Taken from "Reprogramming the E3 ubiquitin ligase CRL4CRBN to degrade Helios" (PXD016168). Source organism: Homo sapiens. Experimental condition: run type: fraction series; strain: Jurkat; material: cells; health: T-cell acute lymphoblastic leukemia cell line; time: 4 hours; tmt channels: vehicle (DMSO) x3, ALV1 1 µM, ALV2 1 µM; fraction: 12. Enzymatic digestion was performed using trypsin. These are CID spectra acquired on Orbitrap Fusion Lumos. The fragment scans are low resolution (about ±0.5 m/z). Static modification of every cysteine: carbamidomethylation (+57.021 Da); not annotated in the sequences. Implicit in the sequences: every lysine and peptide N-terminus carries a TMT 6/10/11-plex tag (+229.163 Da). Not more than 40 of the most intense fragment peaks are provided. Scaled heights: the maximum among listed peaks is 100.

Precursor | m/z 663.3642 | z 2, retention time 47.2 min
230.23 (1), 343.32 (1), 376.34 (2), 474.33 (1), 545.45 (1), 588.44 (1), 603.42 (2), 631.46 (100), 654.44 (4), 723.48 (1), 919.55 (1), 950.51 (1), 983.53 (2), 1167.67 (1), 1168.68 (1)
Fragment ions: b1+ 343.32, y1+ 376.34, b2+ 474.33, b3+ 603.42, precursor-H2O++ 654.44, b6+ 950.51
Assignment: IMEAM(ox)EK
Probability: 0.90
Modifications: oxidation on M5 | Error: +0.2 ppm | Share of listed intensity explained: 9% | Bond coverage: 4 of 6 | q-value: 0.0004 | Measured neutral mass: 1324.714 Da